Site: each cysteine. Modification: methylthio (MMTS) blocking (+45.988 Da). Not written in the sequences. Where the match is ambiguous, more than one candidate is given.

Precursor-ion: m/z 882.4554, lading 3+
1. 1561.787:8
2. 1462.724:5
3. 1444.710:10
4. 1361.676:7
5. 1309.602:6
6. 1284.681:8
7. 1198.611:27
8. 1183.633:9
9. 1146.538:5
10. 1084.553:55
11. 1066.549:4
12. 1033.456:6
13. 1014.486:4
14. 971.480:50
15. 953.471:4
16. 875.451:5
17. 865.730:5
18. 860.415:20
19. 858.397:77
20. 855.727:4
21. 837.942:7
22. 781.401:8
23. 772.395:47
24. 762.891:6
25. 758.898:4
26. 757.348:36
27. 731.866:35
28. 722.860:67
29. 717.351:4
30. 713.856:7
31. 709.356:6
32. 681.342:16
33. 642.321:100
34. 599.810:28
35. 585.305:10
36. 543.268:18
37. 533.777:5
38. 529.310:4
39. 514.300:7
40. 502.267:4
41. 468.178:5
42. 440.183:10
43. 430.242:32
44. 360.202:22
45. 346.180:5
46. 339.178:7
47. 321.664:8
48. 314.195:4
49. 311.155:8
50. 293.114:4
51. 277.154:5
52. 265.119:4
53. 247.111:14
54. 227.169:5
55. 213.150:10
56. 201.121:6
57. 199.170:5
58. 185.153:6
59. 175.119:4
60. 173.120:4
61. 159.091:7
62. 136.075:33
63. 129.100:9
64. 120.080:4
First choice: KLTWDSEPGALYTVILTDPDAPSR
Reliability: 99%
Modifications: none | Explained intensity: 73% | Cleavages seen: 14 of 23 | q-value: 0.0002 | Precursor neutral mass: 2644.344 Da
Peak annotations: 136.08 [immonium Y], 159.09 [immonium W], 175.12 [y1], 265.12 [int YT], 277.15 [int LY], 321.66 [y6^2], 430.24 [y4], 502.27 [int PGALY], 529.31 [b4], 533.78 [y10-H2O^2], 543.27 [b10^2], 599.81 [b11^2], 642.32 [y6], 681.34 [b12^2], 722.86 [b13-H2O^2], 731.87 [b13^2], 757.35 [y7], 772.40 [b14-H2O^2], 781.40 [b14^2], 837.94 [b15^2], 858.40 [y8], 860.42 [b7], 953.47 [y9-H2O], 971.48 [y9], 1014.49 [b9], 1066.55 [y10-H2O], 1183.63 [y11], 1198.61 [b11], 1284.68 [y12], 1361.68 [b12], 1444.71 [b13-H2O], 1462.72 [b13], 1561.79 [b14]

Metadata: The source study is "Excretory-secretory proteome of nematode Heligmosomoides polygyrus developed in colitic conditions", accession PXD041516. Species: Heligmosomoides polygyrus bakeri. Experimental condition: material: excretory-secretory products; time: L4 stage (6 days post infection). Proteins were proteolysed with trypsin. Data acquired on LTQ Orbitrap Elite.